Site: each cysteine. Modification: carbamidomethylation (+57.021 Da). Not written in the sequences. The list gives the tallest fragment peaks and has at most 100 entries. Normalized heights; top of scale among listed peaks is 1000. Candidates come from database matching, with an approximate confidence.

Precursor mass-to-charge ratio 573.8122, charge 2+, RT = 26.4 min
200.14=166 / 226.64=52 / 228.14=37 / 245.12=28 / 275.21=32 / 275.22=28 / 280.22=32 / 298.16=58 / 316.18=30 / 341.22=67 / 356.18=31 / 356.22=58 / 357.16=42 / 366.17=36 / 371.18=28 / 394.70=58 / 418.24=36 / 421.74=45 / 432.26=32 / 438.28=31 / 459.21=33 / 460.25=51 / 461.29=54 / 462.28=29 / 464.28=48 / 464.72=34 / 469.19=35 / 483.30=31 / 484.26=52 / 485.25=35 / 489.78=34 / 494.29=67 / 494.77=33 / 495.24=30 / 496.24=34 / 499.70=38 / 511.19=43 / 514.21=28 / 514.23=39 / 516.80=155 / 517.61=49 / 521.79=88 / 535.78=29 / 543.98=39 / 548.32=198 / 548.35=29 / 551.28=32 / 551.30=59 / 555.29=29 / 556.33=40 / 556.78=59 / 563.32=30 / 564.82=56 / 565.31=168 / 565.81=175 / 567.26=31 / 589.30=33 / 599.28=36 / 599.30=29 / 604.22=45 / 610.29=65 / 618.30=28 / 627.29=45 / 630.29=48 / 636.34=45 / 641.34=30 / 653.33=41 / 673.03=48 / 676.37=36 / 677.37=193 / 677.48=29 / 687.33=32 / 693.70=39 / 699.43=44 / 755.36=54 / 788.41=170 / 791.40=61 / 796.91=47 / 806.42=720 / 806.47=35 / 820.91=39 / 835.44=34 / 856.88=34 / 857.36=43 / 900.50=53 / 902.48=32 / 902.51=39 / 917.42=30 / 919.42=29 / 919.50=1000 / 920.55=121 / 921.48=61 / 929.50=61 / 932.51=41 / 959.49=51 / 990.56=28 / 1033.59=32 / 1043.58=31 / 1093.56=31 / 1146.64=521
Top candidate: NIIEESWKK
Confidence: almost certain, 99%
Formula: C52H83N13O16
Calculated monoisotopic mass: 1145.6081 Da
Precursor mass error: +1.5 ppm
Matched intensity: 48%
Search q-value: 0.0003
Measured neutral mass: 1145.610 Da
Residues the ladder does not order: none
Fragment matches: 919.50 (y7), 806.42 (y6), 548.32 (y4), 677.37 (y5), 565.81 (precursor-NH3^2+ 13C), 788.41 (y6-H2O), 565.31 (precursor-NH3^2+), 200.14 (a2), 516.80 (y8^2+), 341.22 (b3), 394.70 (y6-H2O^2+), 356.22 (int(IIE)), 564.82 (precursor-H2O^2+), 461.29 (y3), 460.25 (y7^2+), 228.14 (b2), 459.21 (int(IEES)), 902.48 (y7-NH3), 275.21 (y2), 599.30 (b5)

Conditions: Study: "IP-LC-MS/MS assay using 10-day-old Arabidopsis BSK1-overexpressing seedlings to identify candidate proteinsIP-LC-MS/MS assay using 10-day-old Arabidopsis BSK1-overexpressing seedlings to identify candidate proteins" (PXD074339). Organism(s): Arabidopsis thaliana. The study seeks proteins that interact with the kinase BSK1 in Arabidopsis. The digest was prepared with trypsin. Acquired on timsTOF Pro with CID.